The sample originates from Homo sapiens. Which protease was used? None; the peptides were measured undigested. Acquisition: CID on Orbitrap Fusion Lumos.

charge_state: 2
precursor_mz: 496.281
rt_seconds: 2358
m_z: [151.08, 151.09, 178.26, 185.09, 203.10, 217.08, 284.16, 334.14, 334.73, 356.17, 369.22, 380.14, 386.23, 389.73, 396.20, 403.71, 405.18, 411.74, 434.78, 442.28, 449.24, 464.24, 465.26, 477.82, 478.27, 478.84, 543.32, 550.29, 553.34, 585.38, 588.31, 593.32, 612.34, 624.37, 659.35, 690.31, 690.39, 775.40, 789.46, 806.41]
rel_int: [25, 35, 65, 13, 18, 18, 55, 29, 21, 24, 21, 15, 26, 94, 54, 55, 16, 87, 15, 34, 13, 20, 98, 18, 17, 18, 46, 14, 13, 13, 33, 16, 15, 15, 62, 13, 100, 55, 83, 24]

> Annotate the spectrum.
{"442.28": "y4", "543.32": "y5", "690.39": "y6", "789.46": "y7", "203.10": "b2", "449.24": "b4", "550.29": "b5", "386.23": "y7-H2O++", "185.09": "b2-H2O", "284.16": "b3-H2O"}

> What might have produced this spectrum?
TTVFTPVAR, probability 0.99
Another precursor seems to contribute: DAFADAVQR [z=2] - b3 334.14, b4 405.18, y5 588.31, y6 659.35, b7 690.31, y7 806.41